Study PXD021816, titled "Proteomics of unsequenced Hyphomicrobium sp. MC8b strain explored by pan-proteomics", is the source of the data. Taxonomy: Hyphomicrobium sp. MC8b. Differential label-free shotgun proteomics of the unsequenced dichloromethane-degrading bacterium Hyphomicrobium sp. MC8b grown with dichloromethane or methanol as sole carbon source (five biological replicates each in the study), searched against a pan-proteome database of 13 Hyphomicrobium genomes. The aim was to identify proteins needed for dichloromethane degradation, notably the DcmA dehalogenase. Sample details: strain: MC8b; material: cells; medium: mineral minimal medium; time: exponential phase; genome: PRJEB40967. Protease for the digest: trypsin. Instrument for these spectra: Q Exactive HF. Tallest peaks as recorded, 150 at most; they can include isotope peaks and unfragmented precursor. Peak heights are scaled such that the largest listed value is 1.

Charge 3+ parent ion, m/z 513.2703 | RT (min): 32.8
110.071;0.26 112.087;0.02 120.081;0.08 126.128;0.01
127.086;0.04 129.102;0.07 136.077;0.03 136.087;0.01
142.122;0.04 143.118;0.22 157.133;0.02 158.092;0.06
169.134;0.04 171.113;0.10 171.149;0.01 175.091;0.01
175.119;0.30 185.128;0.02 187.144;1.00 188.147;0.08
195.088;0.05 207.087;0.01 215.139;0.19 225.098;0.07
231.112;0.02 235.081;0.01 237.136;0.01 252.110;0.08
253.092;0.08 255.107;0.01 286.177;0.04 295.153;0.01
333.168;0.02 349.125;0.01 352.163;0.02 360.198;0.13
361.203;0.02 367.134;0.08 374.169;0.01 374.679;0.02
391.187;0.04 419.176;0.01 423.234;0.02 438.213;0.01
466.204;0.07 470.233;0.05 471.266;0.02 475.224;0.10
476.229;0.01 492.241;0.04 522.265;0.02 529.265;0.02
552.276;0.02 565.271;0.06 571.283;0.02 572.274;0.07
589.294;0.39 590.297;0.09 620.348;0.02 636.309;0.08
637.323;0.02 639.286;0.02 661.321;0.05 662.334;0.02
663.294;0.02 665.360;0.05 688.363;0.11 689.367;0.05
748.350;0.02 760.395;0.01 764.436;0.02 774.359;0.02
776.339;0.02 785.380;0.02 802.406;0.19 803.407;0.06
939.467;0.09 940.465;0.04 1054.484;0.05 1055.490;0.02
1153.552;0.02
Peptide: TLAVVDHNVPTTDR [confident, 99%]
Molecular formula: C65H108N20O23
Theoretical neutral mass: 1536.7896 Da
Error: -0.4 ppm
Share of listed intensity explained: 78%
Neutral mass: 1536.789 Da
Order not shown by the fragments: T1-L2, T12-D13
Fragment assignments: y1 (175.119); y3 (391.187); y4 (492.241); y5 (589.294); y5^2 (295.153); y6 (688.363); y7 (802.406); y8 (939.467); y8^2 (470.233); y9 (1054.484); y10 (1153.552); y12^2 (662.334); b2 (215.139); b3 (286.177); y1-17 (158.092); y3-17 (374.169); y4-17 (475.224); y5-18 (571.283); y5-17 (572.274); y7-17 (785.380); a2 (187.144); int AV-28 (143.118); int LA-28 (157.133); int AV (171.113); int LA (185.128); int DH-28 (225.098); int HN (252.110); int DH (253.092); int VDH (352.163); int DHN (367.134); int VDHN (466.204); imm(H) (110.071); imm(R-17) (112.087); a2 M+1 (188.147); y4-17 M+1 (476.229); y5 M+1 (590.297); y6 M+1 (689.367); y7 M+1 (803.407); y8 M+1 (940.465); y9 M+1 (1055.490)